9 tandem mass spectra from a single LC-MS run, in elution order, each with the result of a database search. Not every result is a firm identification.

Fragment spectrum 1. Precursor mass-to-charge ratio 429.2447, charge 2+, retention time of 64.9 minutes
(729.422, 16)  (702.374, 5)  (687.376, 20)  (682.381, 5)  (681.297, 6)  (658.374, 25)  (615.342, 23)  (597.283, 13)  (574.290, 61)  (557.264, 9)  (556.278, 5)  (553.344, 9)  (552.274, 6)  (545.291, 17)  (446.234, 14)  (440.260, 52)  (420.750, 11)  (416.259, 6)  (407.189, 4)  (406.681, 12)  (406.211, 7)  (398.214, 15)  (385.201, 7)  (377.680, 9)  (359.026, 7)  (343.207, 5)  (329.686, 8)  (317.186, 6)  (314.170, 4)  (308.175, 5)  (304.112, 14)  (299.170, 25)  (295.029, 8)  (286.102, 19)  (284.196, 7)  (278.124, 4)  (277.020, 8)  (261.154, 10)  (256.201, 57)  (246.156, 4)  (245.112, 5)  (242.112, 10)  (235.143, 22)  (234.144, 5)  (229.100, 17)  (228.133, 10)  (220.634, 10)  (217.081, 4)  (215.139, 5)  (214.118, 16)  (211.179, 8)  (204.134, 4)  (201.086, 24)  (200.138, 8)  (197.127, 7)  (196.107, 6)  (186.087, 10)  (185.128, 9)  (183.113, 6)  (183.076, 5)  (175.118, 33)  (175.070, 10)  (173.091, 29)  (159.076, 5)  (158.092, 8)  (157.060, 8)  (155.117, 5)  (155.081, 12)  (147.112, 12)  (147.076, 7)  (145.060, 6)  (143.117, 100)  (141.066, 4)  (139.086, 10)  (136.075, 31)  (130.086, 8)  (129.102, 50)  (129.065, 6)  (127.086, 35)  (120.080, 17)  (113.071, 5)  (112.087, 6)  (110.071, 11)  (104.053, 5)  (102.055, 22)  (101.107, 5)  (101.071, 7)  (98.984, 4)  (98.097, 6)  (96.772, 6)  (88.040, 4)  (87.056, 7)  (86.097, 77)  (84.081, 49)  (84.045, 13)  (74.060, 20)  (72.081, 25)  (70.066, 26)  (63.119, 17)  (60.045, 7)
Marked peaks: 175.118 = y1, 246.156 = y2, 446.234 = y4, 574.290 = y5, 687.376 = y6, 284.196 = b2, 158.092 = y1-NH3, 556.278 = y5-H2O, 557.264 = y5-NH3, 143.117 = a1, 256.201 = a2, 84.045 = E-H2O immonium, 86.097 = L/I immonium, 101.071 = Q immonium, 102.055 = E immonium, 112.087 = R-NH3 immonium
Sequence: (+57.02)-LLQEAAR (0.55)

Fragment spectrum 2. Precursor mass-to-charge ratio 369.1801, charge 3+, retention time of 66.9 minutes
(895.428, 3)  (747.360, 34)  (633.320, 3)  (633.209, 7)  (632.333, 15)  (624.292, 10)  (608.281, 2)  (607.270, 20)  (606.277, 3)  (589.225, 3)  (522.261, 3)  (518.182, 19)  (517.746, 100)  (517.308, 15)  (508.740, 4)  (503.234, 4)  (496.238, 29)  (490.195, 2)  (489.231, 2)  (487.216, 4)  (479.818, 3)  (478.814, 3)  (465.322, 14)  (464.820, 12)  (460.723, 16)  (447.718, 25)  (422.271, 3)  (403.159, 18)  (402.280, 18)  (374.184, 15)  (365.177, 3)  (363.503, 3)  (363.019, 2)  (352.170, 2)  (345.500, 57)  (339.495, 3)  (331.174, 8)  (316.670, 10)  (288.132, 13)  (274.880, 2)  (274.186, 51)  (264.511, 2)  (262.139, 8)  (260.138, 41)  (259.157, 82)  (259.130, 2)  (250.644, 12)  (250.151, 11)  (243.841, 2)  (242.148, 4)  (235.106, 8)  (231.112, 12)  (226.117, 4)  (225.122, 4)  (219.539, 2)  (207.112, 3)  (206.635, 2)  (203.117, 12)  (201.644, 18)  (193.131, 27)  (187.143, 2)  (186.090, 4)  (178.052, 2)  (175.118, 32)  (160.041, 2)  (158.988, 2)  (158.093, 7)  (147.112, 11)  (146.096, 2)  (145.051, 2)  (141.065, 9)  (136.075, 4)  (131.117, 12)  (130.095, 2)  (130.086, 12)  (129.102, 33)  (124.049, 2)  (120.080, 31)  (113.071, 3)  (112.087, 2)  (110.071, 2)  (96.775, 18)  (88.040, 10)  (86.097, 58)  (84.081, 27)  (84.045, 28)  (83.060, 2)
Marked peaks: 175.118 = y1, 274.186 = y2, 402.280 = y3, 201.644 = y3++, 517.308 = y4, 259.157 = y4++, 632.333 = y5, 316.670 = y5++, 747.360 = y6, 374.184 = y6++, 447.718 = y7++, 489.231 = y8++, 517.746 = y9++, 345.500 = y9+++, 589.225 = b6, 158.093 = y1-NH3, 193.131 = y3-NH3++, 250.151 = y4-H2O++, 250.644 = y4-NH3++, 365.177 = y6-H2O++, 508.740 = y9-H2O++, 363.503 = parent-NH3+++, 113.071 = internal-GT(-18.01)-CO, 141.065 = internal-GT(-18.01), 203.117 = internal-T(-18.01)F-CO, 231.112 = internal-T(-18.01)F, 288.132 = internal-GT(-18.01)F, 403.159 = internal-GT(-18.01)FD, 84.081 = K-NH3 immonium, 88.040 = D immonium, 112.087 = R-NH3 immonium, 120.080 = F immonium
Sequence: AGT(-18.01)FDDDKVR (0.90)

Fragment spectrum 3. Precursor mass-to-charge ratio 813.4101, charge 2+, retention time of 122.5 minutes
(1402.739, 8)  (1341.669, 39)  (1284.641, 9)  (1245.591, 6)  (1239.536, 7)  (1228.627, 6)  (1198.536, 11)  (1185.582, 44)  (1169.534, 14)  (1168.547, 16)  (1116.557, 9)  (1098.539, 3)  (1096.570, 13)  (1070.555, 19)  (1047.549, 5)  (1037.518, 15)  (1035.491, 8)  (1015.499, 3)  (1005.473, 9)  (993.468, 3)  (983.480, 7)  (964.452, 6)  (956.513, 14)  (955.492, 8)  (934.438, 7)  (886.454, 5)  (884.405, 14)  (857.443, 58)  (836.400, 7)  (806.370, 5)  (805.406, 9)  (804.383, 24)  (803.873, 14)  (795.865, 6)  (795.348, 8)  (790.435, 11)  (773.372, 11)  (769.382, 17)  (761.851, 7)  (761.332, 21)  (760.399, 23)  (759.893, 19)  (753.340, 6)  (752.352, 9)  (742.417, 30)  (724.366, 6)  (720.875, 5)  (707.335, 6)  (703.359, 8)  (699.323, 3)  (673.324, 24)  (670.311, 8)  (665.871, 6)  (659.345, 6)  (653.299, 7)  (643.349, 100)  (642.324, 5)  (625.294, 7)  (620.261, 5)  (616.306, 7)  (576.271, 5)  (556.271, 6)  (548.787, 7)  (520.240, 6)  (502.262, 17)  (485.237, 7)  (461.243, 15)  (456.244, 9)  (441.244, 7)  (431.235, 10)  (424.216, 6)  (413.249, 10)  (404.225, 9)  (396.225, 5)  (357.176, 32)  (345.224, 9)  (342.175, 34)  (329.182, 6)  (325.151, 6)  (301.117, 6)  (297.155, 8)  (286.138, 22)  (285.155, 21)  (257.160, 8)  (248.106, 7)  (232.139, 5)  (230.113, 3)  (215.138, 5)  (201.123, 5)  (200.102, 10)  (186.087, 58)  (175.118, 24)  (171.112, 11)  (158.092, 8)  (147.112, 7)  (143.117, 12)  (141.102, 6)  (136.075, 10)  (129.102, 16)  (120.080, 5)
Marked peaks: 175.118 = y1, 404.225 = y3, 643.349 = y6, 742.417 = y7, 857.443 = y8, 956.513 = y9, 1070.555 = y10, 1185.582 = y11, 1284.641 = y12, 1341.669 = y13, 720.875 = y14++, 186.087 = b2, 285.155 = b3, 342.175 = b4, 441.244 = b5, 556.271 = b6, 670.311 = b7, 769.382 = b8, 884.405 = b9, 983.480 = b10, 1168.547 = y11-NH3, 752.352 = b8-NH3, 158.092 = a2, 257.160 = a3, 413.249 = a5, 230.113 = internal-TQ
Sequence: (+57.02)-AGVGVDNVDVPAATQR (0.65)

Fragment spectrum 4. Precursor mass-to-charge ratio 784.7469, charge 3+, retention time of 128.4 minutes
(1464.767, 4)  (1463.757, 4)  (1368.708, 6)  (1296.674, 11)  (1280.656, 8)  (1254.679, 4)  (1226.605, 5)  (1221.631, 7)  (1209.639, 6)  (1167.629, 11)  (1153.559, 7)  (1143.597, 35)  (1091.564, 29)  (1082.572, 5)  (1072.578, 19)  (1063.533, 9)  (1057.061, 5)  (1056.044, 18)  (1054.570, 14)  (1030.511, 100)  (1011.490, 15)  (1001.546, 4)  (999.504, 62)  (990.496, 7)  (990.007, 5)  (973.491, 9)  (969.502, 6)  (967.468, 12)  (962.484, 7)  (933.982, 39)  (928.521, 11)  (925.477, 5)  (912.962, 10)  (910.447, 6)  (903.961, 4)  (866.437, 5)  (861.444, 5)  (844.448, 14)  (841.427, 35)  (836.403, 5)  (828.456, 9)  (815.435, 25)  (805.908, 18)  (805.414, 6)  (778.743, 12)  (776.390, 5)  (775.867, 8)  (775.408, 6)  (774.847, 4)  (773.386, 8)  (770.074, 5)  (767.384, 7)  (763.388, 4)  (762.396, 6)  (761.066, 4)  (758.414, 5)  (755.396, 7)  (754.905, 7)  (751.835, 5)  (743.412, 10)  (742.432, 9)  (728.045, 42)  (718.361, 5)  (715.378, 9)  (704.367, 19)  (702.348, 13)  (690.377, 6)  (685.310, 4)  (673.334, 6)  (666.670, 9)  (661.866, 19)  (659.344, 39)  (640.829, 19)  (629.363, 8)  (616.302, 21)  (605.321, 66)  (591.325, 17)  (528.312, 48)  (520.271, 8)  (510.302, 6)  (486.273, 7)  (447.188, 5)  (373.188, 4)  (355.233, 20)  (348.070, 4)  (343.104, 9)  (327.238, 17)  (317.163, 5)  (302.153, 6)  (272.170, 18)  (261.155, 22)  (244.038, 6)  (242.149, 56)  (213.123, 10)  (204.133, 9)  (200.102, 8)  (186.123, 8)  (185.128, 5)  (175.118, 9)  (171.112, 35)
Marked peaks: 204.133 = y2, 261.155 = y3, 528.312 = y6, 629.363 = y7, 844.448 = y9, 973.491 = y10, 1030.511 = y11, 1143.597 = y12, 1280.656 = y13, 640.829 = y13++, 762.396 = y16++, 805.908 = y17++, 841.427 = y18++, 933.982 = y19++, 999.504 = y20++, 1056.044 = y21++, 704.367 = y21+++, 1091.564 = y22++, 728.045 = y22+++, 761.066 = y23+++, 171.112 = b2, 242.149 = b3, 355.233 = b4, 486.273 = b5, 742.432 = b7, 1001.546 = b10, 1072.578 = b11, 1209.639 = b12, 605.321 = b12++, 661.866 = b13++, 690.377 = b14++, 754.905 = b15++, 805.414 = b16++, 912.962 = b18++, 990.007 = b20++, 186.123 = y2-H2O, 718.361 = y15-NH3++, 925.477 = y19-NH3++, 990.496 = y20-H2O++, 1054.570 = b11-H2O, 903.961 = b18-H2O++, 327.238 = a4, 778.743 = parent-H2O+++, 185.128 = internal-AI, 317.163 = internal-MK(+57.02)
Sequence: AVAIMK(+57.02)ASATAHIGETNTPGLGGK (0.90)

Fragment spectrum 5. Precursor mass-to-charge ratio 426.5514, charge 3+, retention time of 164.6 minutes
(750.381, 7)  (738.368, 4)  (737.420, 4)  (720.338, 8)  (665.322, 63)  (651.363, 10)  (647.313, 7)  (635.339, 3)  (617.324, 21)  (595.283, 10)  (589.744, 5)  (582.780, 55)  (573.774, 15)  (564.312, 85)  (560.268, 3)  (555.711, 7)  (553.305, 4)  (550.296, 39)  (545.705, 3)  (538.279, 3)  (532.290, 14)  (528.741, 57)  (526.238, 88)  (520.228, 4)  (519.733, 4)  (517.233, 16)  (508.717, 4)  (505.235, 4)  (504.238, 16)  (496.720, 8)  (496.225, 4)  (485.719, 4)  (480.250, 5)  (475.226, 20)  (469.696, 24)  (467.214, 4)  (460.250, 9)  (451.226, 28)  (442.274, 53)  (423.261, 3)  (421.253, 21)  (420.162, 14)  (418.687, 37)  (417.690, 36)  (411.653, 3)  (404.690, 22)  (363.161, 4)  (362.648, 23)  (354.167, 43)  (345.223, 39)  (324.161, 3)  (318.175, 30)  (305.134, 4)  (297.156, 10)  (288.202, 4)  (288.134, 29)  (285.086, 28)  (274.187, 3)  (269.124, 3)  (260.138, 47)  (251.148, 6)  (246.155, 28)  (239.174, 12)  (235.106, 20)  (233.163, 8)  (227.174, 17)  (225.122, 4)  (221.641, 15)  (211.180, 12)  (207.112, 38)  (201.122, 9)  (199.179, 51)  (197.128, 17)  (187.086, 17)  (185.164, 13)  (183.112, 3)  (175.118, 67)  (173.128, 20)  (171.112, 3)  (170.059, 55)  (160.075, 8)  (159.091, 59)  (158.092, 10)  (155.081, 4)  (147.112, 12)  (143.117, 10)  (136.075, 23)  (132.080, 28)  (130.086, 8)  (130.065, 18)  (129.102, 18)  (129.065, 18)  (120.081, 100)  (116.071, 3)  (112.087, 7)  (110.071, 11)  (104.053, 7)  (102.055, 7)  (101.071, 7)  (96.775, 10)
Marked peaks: 175.118 = y1, 288.202 = y2, 345.223 = y3, 442.274 = y4, 221.641 = y4++, 362.648 = y6++, 420.162 = y7++, 469.696 = y8++, 526.238 = y9++, 582.780 = y10++, 227.174 = b2, 158.092 = y1-NH3, 553.305 = y5-H2O, 411.653 = y7-NH3++, 517.233 = y9-H2O++, 573.774 = y10-H2O++, 199.179 = a2, 102.055 = E immonium, 112.087 = R-NH3 immonium
Sequence: LLLVDDEPGLR + a calcium ion in place of two protons (+37.947 Da) (site open) (0.90)

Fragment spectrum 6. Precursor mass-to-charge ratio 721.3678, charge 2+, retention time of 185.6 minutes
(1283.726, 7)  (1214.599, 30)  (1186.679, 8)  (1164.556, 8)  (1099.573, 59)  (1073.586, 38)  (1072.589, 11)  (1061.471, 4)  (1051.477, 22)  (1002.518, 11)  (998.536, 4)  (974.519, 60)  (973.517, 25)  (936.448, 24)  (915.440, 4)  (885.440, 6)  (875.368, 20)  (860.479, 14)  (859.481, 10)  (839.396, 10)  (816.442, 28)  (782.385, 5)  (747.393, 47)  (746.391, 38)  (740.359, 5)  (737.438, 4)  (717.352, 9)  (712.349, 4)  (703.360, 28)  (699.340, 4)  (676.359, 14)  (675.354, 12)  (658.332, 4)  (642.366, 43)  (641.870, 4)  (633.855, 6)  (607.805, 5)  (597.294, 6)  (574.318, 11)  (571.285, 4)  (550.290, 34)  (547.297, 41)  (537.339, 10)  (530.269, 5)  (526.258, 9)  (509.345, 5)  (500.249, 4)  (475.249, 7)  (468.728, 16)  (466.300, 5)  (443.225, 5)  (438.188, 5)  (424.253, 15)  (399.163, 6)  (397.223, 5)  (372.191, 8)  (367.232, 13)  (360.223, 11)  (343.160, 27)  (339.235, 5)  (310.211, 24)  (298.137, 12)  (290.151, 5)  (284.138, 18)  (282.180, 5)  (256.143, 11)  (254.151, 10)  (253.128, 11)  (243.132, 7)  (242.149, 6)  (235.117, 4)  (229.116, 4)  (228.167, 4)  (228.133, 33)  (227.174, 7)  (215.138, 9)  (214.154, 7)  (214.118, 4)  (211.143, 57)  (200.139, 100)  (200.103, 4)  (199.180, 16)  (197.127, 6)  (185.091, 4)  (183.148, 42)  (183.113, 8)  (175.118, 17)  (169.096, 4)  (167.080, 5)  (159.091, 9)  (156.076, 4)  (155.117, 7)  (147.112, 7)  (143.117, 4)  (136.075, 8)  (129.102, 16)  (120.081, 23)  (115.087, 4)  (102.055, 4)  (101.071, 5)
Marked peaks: 147.112 = y1, 360.223 = y4, 475.249 = y5, 574.318 = y6, 703.360 = y7, 816.442 = y8, 1002.518 = y9, 1099.573 = y10, 550.290 = y10++, 1214.599 = y11, 607.805 = y11++, 228.133 = b2, 343.160 = b3, 129.102 = y1-H2O, 200.139 = a2, 214.118 = internal-GGV, 397.223 = internal-PWI, 399.163 = internal-DPW, 740.359 = internal-PWIEVD, 102.055 = E immonium, 159.091 = W immonium
Sequence: (+57.02)-GLDPWIEVDGGVK (0.65)

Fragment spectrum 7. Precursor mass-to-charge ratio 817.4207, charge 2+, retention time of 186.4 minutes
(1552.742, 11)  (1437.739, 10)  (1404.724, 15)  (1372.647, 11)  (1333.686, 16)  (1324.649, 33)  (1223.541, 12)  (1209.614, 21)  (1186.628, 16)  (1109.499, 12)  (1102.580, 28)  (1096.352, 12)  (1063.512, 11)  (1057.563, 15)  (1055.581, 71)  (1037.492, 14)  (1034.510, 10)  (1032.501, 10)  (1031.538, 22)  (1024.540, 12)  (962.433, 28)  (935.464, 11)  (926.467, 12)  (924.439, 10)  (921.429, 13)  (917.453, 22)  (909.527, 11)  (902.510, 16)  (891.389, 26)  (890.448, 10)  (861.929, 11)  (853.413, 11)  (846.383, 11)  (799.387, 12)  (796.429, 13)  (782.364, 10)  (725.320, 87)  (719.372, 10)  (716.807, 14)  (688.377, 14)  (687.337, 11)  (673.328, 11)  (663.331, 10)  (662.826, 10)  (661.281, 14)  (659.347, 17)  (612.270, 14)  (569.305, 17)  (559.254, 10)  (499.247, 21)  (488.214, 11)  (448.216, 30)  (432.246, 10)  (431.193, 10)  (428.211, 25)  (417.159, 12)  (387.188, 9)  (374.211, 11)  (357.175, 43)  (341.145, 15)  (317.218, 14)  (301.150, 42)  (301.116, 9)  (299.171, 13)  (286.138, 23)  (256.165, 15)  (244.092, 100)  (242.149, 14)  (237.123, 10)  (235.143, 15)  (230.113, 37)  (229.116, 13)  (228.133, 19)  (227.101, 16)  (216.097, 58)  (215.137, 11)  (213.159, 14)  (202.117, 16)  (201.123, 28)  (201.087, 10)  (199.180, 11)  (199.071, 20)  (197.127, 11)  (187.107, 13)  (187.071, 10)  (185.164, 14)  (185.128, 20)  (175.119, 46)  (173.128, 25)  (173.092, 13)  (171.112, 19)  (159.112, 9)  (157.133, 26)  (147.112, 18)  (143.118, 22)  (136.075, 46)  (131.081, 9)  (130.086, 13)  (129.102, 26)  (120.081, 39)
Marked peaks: 175.119 = y1, 1055.581 = y9, 1186.628 = y10, 1333.686 = y11, 1404.724 = y12, 230.113 = b2, 301.150 = b3, 448.216 = b4, 917.453 = b8, 131.081 = a1, 202.117 = a2, 120.081 = F immonium
Sequence: (+57.02)-TAAFMPLQEVSINR (0.30)

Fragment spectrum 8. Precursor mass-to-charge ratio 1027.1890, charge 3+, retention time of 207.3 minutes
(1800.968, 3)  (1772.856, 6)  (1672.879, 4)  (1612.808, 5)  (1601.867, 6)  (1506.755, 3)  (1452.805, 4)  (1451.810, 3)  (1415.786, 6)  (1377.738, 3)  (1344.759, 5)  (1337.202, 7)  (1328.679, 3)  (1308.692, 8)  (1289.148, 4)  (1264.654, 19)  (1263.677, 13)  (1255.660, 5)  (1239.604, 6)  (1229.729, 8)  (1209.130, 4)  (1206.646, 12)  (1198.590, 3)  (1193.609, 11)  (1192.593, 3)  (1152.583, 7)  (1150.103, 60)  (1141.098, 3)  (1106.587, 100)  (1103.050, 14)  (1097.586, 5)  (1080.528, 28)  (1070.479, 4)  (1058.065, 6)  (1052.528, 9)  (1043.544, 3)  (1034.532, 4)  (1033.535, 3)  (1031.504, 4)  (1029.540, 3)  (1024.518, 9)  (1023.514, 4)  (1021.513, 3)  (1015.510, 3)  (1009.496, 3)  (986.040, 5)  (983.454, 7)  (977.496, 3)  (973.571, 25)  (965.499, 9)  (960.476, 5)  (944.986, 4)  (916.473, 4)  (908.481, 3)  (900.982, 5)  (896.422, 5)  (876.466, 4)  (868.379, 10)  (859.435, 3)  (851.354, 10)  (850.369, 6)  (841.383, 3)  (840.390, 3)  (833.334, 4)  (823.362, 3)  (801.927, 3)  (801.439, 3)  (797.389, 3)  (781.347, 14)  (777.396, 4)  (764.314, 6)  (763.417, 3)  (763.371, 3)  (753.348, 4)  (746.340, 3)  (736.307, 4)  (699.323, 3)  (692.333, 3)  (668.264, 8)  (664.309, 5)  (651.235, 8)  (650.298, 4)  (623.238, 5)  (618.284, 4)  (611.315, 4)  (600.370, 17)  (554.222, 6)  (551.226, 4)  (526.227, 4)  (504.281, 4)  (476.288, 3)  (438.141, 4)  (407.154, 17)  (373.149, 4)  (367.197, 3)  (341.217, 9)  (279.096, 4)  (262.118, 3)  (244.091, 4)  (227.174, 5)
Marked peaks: 908.481 = y6, 965.499 = y7, 1263.677 = y10, 1023.514 = y18++, 227.174 = b2, 341.217 = b3, 504.281 = b4, 664.309 = b5, 777.396 = b6, 876.466 = b7, 977.496 = b8, 1034.532 = b9, 1192.593 = b11, 1328.679 = b25++, 859.435 = b7-NH3, 960.476 = b8-NH3, 476.288 = a4, 1021.513 = parent-NH3+++
Sequence: LINYC(+57.02)LVTGGTGPLDELAINGQKEVYK(+114.03) (0.40)

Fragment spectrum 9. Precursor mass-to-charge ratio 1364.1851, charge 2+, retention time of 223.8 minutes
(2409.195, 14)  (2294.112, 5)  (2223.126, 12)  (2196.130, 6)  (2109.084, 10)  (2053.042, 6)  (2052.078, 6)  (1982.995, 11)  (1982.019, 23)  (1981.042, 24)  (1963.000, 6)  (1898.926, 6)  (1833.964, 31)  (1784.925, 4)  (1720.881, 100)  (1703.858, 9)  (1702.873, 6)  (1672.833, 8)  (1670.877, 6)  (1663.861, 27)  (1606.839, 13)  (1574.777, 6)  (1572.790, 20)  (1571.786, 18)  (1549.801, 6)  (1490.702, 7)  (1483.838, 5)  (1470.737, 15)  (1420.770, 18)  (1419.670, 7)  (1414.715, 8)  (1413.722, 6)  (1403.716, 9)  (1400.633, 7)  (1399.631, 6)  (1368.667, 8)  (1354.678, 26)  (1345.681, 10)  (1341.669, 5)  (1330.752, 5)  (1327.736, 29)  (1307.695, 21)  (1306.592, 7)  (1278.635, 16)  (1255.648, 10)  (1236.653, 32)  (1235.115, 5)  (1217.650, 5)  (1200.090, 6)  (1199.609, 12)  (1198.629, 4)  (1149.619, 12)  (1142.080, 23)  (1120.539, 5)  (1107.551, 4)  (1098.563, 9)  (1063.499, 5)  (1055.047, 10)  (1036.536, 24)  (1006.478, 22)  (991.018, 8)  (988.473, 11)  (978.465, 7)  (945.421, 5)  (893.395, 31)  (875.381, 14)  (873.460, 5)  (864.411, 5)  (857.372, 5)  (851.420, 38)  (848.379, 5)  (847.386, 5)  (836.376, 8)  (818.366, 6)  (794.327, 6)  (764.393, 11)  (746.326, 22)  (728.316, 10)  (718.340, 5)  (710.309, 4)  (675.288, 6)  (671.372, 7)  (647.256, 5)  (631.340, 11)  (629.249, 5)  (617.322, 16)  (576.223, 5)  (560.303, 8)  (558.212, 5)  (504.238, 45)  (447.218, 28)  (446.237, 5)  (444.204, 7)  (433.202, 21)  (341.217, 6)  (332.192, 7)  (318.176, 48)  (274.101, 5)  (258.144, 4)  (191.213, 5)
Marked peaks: 318.176 = y3, 433.202 = y4, 504.238 = y5, 617.322 = y6, 764.393 = y7, 851.420 = y8, 1982.019 = y19, 2053.042 = y20, 1200.090 = y24++, 258.144 = b3, 444.204 = b5, 675.288 = b8, 746.326 = b9, 893.395 = b10, 1006.478 = b11, 1063.499 = b12, 1306.592 = b15, 1419.670 = b16, 1490.702 = b17, 1703.858 = y17-H2O, 728.316 = b9-H2O, 875.381 = b10-H2O, 988.473 = b11-H2O, 274.101 = internal-SAD, 332.192 = internal-AFI
Sequence: AVSADSSGAFIGGGELASLK(+58.01)SFIADGNK (0.40)

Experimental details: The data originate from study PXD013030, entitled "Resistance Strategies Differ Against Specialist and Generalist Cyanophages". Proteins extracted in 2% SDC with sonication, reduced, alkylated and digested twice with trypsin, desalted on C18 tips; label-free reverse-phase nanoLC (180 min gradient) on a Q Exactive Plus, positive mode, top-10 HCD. Sample details: organism: Synechococcus; treatment: cyanophage infection. The protease here was trypsin. How were the ions fragmented? By HCD.